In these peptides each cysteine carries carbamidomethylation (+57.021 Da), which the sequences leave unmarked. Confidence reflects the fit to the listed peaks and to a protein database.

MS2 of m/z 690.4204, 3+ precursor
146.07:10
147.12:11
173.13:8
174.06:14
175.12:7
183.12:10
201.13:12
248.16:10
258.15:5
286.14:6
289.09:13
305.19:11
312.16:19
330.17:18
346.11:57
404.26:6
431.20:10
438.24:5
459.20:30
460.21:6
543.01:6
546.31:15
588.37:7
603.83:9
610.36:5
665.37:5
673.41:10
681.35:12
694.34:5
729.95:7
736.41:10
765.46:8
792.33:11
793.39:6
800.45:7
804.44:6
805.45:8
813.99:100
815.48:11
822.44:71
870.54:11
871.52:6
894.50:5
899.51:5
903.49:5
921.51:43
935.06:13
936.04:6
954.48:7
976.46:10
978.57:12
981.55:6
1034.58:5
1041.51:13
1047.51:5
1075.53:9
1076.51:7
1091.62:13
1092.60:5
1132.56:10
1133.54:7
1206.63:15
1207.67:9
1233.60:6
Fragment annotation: 175.12 is y1 | 673.41 is y12++ | 729.95 is y13++ | 765.46 is y14++ | 813.99 is y15++ | 870.54 is y16++ | 935.06 is y17++ | 978.57 is y18++ | 201.13 is b2 | 330.17 is b3 | 981.55 is b10 | 183.12 is b2-H2O | 312.16 is b3-H2O | 173.13 is a2 | 258.15 is int GIS
Candidate peptides: {"LSELPALGISGIRPTYILR": "almost certain"}
Modified residues: none
Theoretical neutral mass: 2068.2045 Da
Error: +16.9 ppm
Share of listed intensity explained: 30%
Source protein: Ribosomal biogenesis protein LAS1L (LAS1L, Q9Y4W2)
Specificity: one end was not made by the enzyme

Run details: The sample analysed here came from Homo sapiens. Sample details: strain: HK-2; material: cells; treatment: sodium oxalate. Proteolysis: trypsin. Mass spectrometer: Q Exactive. Fragmentation method: HCD.